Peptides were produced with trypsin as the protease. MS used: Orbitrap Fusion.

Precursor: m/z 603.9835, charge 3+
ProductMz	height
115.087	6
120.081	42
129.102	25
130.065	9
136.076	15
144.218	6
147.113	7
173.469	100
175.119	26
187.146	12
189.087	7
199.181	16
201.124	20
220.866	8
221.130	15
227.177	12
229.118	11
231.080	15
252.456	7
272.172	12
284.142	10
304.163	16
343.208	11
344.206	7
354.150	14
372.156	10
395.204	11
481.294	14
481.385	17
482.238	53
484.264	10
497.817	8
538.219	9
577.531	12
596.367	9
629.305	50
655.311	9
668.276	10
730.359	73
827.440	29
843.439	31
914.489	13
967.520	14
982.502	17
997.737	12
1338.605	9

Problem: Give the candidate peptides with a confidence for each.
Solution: C(cm)PLLKPWALTFSYGR [99%]

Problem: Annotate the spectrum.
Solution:
175.119: y1
395.204: y3
482.238: y4
629.305: y5
730.359: y6
843.439: y7
914.489: y8
372.156: b3
967.520: b8
484.264: b8++
354.150: b3-H2O
231.080: a2
199.181: int(LL-CO)
227.177: int(LL)
284.142: int(PW)
120.081: imm F
136.076: imm Y